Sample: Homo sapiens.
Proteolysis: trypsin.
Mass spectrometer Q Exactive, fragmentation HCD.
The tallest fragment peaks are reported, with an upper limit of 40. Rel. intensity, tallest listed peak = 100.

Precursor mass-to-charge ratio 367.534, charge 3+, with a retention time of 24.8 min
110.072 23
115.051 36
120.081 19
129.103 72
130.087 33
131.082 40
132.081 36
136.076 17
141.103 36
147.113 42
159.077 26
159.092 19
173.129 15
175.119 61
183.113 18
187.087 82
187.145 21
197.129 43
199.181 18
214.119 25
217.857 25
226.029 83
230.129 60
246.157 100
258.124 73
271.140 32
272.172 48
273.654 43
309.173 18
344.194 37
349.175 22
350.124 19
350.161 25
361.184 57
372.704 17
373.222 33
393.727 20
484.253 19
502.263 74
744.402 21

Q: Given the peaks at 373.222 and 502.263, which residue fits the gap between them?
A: Difference 129.041, in line with glutamate (E) (residue mass 129.043).

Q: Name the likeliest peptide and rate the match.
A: AWVK(gg)ETPR (very strong, 99%)

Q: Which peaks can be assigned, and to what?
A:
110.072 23 ?
115.051 36 ?
120.081 19 ?
129.103 72 ?
130.087 33 ?
131.082 40 ?
132.081 36 ?
136.076 17 ?
141.103 36 ?
147.113 42 ?
159.077 26 ?
159.092 19 imm W
173.129 15 ?
175.119 61 y1
183.113 18 ?
187.087 82 ?
187.145 21 ?
197.129 43 ?
199.181 18 ?
214.119 25 ?
217.857 25 ?
226.029 83 ?
230.129 60 a2
246.157 100 ?
258.124 73 b2
271.140 32 ?
272.172 48 y2
273.654 43 ?
309.173 18 ?
344.194 37 ?
349.175 22 ?
350.124 19 ?
350.161 25 ?
361.184 57 ?
372.704 17 y5(2+)
373.222 33 y3
393.727 20 ?
484.253 19 y4-H2O
502.263 74 y4
744.402 21 y5

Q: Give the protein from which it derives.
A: DNA-directed RNA polymerase I subunit RPA1 (POLR1A, O95602), residues 715 to 722.

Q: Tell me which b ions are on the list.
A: b2.

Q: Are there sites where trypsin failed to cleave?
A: The peptide contains none.

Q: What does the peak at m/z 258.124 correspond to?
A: Peak m/z 258.124 -> b2: the first 2 residues (AW), charge 1+.